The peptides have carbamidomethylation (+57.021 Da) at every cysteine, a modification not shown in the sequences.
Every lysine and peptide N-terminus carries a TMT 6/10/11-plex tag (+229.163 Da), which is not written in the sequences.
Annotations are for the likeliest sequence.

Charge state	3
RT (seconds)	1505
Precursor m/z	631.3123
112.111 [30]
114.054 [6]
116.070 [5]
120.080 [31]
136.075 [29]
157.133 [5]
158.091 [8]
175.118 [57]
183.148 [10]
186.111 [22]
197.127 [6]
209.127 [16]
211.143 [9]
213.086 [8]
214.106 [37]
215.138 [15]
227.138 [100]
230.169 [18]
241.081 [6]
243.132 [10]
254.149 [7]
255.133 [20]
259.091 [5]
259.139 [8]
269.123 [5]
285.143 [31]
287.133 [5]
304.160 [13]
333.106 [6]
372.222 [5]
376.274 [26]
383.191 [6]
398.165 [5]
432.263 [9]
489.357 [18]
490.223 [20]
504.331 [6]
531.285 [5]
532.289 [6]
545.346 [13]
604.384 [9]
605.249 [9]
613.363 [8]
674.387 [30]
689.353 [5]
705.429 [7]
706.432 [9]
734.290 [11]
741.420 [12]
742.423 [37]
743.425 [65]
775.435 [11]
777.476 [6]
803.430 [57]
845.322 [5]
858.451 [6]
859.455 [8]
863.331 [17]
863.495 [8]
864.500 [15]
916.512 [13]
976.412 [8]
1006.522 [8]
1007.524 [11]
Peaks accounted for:
| m/z | ion |
|---|---|
| 175.118 | y(1) +R |
| 304.160 | y(2) +E |
| 490.223 | y(4) +GE |
| 605.249 | y(5) +D |
| 734.290 | y(6) +E |
| 863.331 | y(7) +E |
| 976.412 | y(8) +L |
| 432.263 | b(2) +TT |
| 545.346 | b(3) +L |
| 674.387 | b(4) +E |
| 803.430 | b(5) +E |
| 916.512 | b(6) +L |
| 158.091 | y(1)-NH3 |
| 287.133 | y(2)-NH3 |
| 845.322 | y(7)-H2O |
| 775.435 | a(5) |
| 230.169 | tag ion |
Possible peptides: {"TTLEELLEEDGEER": "99%"}
Modified residues: only the fixed ones
Calculated monoisotopic mass: 1890.9261 Da
Error: -5.8 ppm
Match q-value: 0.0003
Order taken from the database: T1-T2, G11-E12

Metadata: Digestion of the proteins employed trypsin. These are HCD spectra.